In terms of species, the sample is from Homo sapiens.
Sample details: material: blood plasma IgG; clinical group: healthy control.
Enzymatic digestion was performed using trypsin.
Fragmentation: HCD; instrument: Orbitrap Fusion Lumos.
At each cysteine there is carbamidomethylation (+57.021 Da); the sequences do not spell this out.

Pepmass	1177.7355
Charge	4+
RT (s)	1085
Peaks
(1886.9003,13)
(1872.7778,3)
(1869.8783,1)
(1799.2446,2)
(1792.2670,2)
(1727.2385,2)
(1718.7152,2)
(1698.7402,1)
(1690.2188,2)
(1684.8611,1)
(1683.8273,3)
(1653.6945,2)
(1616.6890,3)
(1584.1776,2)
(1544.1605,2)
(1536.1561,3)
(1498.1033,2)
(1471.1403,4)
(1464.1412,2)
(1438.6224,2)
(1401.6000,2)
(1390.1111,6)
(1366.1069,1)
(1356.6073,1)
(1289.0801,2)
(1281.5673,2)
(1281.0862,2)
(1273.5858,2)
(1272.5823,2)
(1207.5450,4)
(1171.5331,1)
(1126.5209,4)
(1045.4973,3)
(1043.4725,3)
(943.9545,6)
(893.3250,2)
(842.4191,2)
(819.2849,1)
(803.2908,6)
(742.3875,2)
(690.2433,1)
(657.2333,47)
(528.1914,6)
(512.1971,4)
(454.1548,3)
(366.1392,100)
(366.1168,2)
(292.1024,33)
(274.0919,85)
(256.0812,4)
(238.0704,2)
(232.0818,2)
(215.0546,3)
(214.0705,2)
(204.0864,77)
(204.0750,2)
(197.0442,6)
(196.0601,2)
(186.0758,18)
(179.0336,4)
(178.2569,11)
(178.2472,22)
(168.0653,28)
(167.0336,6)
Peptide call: LANLTQGEDQYYLR carrying about 3024 Da of N-glycan of unsettled composition
Estimated probability: 90%
Peaks accounted for: oxonium HexNAc-2H2O (168.0653); oxonium HexNAc-H2O (186.0758); oxonium HexNAc (204.0864); oxonium NeuAc-H2O (274.0919); oxonium NeuAc (292.1024); oxonium HexHexNAc (366.1392); oxonium HexHexNAcFuc (512.1971); oxonium Hex2HexNAc (528.1914); oxonium HexHexNAcNeuAc (657.2333); y5 (742.3875); Y0++ (842.4191); Y1++ (943.9545); y8 (1043.4725); Y2++ (1045.4973); Y3++ (1126.5209); y9 (1171.5331); Y4++ (1207.5450); y10 (1272.5823); y10 isotope (1273.5858); Y0 (1683.8273); Y1 (1886.9003)